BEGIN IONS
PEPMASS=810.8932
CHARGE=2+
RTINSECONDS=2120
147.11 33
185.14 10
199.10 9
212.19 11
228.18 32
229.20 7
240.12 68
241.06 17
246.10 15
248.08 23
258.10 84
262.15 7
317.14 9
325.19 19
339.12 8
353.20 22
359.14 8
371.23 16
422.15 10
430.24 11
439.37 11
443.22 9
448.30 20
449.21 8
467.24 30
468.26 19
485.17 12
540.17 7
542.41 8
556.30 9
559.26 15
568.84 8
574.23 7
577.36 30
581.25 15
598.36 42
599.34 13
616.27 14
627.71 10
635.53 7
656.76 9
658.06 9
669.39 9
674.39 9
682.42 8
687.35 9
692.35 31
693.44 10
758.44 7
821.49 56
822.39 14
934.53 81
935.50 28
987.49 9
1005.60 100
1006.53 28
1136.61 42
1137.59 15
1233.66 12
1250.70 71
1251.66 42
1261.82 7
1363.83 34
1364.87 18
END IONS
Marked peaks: {"y1": 147.11, "y2": 248.08, "y4": 448.30, "y5": 577.36, "y6": 692.35, "y7": 821.49, "y8": 934.53, "y9": 1005.60, "y10": 1136.61, "y10 2+": 568.84, "y11": 1250.70, "y12": 1363.83, "y12 2+": 682.42, "b2": 258.10, "b3": 371.23, "b4": 485.17, "b5": 616.27, "b6": 687.35, "y4-H2O": 430.24, "y5-H2O": 559.26, "y6-H2O": 674.39, "y9-H2O": 987.49, "y11-NH3": 1233.66, "b2-H2O": 240.12, "b3-H2O": 353.20, "b4-H2O": 467.24, "b5-H2O": 598.36, "b6-H2O": 669.39, "y4 iso1": 449.21, "y6 iso1": 693.44, "y7 iso1": 822.39, "y8 iso1": 935.50, "y9 iso1": 1006.53, "y10 iso1": 1137.59, "y11 iso1": 1251.66, "y12 iso1": 1364.87}
Leading candidate: EQINMALEDESLTK
Reliability: almost certain
Modifications: none
Formula: C67H113N17O27S
Theoretical neutral mass: 1619.7713 Da
Mass error: +0.4 ppm
Explained intensity: 77%
Cleavages seen: 11 of 13
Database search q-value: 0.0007
Protein match: Transcription antitermination protein NusB (nusB, B8I3B0)
Position in protein: 26-39
Cleavage: one end was not made by the enzyme
Order taken from the database: E1-Q2, S11-L12

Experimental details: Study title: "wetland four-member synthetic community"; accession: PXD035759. Digestion was done with trypsin. Measured on LTQ Orbitrap Elite (HCD). Fragment tolerance: 0.5 m/z.